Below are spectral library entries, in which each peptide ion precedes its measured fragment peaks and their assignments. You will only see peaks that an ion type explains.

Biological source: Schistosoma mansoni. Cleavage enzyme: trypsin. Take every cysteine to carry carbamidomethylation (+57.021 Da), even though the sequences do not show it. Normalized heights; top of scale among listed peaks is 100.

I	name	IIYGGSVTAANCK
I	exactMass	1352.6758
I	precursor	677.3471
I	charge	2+
129.102;65 (y1-H2O+)
130.086;25 (y1-NH3+)
133.043;7 (imm. C(cam))
136.076;100 (imm. Y)
147.113;42 (y1+)
199.180;62 (a2+)
227.175;19 (b2+)
278.114;5 (internal-YGG)
307.143;12 (y2+)
404.160;6 (y3-NH3+)
421.185;12 (y3+)
492.221;13 (y4+)
563.261;13 (y5+)
664.308;23 (y6+)
907.424;7 (y9+)
964.454;11 (y10+)
1127.510;19 (y11+)
Est. probability: 0.99

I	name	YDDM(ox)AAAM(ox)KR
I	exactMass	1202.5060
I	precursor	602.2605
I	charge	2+
84.081;9 (imm. K-NH3)
112.087;6 (imm. R-NH3)
136.076;100 (imm. Y)
175.119;30 (y1+)
251.103;18 (a2+)
279.098;12 (b2+)
394.125;18 (b3+)
457.288;16 (y4-CH4SO+)
521.290;9 (y4+)
528.327;55 (y5-CH4SO+)
592.323;38 (y5+)
599.365;42 (y6-CH4SO+)
663.363;41 (y6+)
746.395;11 (y7-CH4SO+)
Est. probability: 0.99

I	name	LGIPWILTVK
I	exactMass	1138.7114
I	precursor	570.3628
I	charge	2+
84.081;12 (imm. K-NH3)
86.097;100 (imm. L/I)
129.102;13 (y1-H2O+)
130.086;7 (y1-NH3+)
143.118;3 (a2+)
147.113;10 (y1+)
171.113;4 (b2+)
347.227;2 (y3+)
397.223;7 (internal-IPW)
460.312;3 (y4+)
573.395;4 (y5+)
759.473;3 (y6+)
856.523;8 (y7+)
Est. probability: 0.99